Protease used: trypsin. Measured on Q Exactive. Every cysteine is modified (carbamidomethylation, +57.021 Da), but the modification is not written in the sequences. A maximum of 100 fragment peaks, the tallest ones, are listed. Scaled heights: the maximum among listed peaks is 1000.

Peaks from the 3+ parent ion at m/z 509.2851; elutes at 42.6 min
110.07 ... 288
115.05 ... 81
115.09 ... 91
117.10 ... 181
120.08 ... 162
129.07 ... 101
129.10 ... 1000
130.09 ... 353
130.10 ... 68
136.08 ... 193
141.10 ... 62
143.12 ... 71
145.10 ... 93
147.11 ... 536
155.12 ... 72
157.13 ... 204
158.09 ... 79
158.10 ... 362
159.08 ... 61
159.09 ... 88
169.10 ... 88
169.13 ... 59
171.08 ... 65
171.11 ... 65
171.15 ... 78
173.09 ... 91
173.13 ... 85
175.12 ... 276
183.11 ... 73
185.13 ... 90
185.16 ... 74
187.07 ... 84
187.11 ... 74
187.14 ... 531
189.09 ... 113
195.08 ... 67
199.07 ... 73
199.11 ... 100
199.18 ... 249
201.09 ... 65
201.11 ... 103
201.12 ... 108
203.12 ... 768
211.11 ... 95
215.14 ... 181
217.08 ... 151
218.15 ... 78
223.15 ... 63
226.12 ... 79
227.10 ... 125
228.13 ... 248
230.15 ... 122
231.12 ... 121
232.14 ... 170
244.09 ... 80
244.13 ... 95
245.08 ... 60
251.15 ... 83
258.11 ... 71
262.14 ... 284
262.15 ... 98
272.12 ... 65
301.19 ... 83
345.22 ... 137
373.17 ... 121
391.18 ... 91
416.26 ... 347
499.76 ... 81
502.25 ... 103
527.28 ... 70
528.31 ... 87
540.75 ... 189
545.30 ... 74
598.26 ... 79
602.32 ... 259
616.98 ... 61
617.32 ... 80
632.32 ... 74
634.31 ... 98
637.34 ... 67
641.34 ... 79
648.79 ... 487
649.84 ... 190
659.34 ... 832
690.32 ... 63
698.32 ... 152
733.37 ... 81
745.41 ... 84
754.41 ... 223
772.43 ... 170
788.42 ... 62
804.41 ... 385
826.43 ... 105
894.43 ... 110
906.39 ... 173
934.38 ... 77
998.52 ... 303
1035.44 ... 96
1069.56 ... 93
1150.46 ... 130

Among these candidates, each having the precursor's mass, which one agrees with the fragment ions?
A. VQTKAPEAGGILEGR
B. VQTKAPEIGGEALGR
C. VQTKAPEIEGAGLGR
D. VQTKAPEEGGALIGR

Pick B, VQTKAPEIGGEALGR. Ion types: b and y; matched: 9 for A, 14 for B, 12 for C and 10 for D.

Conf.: very strong, 99%
Assignments:
- y7, 659.34
- y4, 416.26
- y10, 998.52
- y1, 175.12
- y6, 602.32
- b2, 228.13
- b7, 754.41
- y2, 232.14
- y8, 772.43
- y3, 345.22
- b2-NH3, 211.11
- y11, 1069.56
- b5, 528.31
- a3, 301.19
- y10 2+, 499.76
- int. GGE, 244.09
- y1-NH3, 158.09
- y7-H2O, 641.34
- y5, 545.30
- int. GEA, 258.11